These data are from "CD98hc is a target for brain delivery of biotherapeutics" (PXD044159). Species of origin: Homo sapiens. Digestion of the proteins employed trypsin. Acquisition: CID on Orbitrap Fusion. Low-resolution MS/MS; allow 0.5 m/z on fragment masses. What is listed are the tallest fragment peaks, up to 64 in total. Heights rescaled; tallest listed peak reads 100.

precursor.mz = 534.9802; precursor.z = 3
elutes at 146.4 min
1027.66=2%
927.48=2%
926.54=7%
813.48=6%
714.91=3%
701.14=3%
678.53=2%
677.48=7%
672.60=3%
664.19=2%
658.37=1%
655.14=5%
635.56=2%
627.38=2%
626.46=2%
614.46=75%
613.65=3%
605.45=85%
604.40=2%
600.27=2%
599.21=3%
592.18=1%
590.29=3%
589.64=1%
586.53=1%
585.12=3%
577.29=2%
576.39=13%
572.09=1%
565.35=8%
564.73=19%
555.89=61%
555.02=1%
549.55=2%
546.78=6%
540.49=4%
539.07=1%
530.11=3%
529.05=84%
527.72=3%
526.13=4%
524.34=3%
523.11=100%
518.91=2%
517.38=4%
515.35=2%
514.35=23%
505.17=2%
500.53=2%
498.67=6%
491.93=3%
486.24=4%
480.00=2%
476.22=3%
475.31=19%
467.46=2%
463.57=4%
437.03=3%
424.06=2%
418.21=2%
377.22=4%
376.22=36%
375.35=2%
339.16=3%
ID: [TMT6plex]-YSFWLTTVK[TMT6plex] [confident]
PTMs: a TMT 6/10/11-plex tag on the N-terminus and a TMT 6/10/11-plex tag on K9
Calculated monoisotopic mass: 1601.9223 Da
Intensity explained: 67%
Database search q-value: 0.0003
Neutral mass: 1601.919 Da
Residues whose order the peaks leave open: Y1-F3
Peak labels:
1027.66=2% <n/a>
927.48=2% <b5 isotope>
926.54=7% <b5>
813.48=6% <b4>
714.91=3% <n/a>
701.14=3% <n/a>
678.53=2% <y4 isotope>
677.48=7% <y4>
672.60=3% <n/a>
664.19=2% <n/a>
658.37=1% <n/a>
655.14=5% <n/a>
635.56=2% <n/a>
627.38=2% <b3>
626.46=2% <n/a>
614.46=75% <b8^2+>
613.65=3% <n/a>
605.45=85% <b8-H2O^2+>
604.40=2% <n/a>
600.27=2% <n/a>
599.21=3% <n/a>
592.18=1% <n/a>
590.29=3% <n/a>
589.64=1% <n/a>
586.53=1% <n/a>
585.12=3% <n/a>
577.29=2% <y3 isotope>
576.39=13% <y3>
572.09=1% <n/a>
565.35=8% <n/a>
564.73=19% <b7^2+>
555.89=61% <b7-H2O^2+>
555.02=1% <n/a>
549.55=2% <n/a>
546.78=6% <n/a>
540.49=4% <n/a>
539.07=1% <n/a>
530.11=3% <n/a>
529.05=84% <parent-H2O^3+>
527.72=3% <n/a>
526.13=4% <n/a>
524.34=3% <n/a>
523.11=100% <n/a>
518.91=2% <n/a>
517.38=4% <n/a>
515.35=2% <n/a>
514.35=23% <b6^2+>
505.17=2% <n/a>
500.53=2% <n/a>
498.67=6% <n/a>
491.93=3% <n/a>
486.24=4% <n/a>
480.00=2% <n/a>
476.22=3% <y2 isotope>
475.31=19% <y2>
467.46=2% <n/a>
463.57=4% <n/a>
437.03=3% <n/a>
424.06=2% <n/a>
418.21=2% <n/a>
377.22=4% <y1 isotope>
376.22=36% <y1>
375.35=2% <n/a>
339.16=3% <n/a>